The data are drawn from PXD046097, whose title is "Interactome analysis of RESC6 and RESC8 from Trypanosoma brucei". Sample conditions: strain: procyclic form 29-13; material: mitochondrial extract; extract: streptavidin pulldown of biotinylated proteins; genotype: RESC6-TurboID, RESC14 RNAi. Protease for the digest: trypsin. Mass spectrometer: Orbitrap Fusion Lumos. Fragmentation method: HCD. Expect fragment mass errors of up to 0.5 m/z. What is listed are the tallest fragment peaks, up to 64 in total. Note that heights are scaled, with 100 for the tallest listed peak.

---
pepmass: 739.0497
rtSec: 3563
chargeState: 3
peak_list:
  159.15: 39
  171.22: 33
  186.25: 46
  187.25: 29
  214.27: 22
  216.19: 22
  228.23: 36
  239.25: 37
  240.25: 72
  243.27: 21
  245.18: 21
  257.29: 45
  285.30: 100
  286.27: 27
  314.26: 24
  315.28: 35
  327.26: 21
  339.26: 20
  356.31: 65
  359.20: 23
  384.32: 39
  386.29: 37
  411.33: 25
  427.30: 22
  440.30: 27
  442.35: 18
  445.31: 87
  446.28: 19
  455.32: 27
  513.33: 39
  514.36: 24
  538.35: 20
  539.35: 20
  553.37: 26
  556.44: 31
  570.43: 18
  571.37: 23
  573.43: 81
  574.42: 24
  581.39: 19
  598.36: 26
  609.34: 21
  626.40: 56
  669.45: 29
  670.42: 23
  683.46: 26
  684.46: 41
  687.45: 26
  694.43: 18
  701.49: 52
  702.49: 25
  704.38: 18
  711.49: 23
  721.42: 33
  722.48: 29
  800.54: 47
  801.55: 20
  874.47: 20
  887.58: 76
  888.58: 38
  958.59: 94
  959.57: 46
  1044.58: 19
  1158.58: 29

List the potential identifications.
VANVATMLDENVASVQKPSEI
Probability correct: 0.99

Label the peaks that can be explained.
y4 at 445.31, y5 at 573.43, y6 at 701.49, y8 at 887.58, y9 at 958.59, b2 at 171.22, b3 at 285.30, b4 at 384.32, b5 at 455.32, b6 at 556.44, b7 at 687.45, b10 at 1044.58, b11 at 1158.58, y2-18 at 243.27, y4-18 at 427.30, y6-18 at 683.46, b6-18 at 538.35, b6-17 at 539.35, b7-18 at 669.45, a3 at 257.29, y7 or b8 at 800.54, y4 iso1 at 446.28, y5 iso1 at 574.42, y6 iso1 at 702.49, y8 iso1 at 888.58, y9 iso1 at 959.57

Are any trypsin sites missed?
It has none.

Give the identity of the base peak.
m/z 285.30 represents b3, namely the first 3 residues (VAN), charge 1+.

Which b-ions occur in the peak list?
b2, b3, b4, b5, b6, b7, b10 and b11.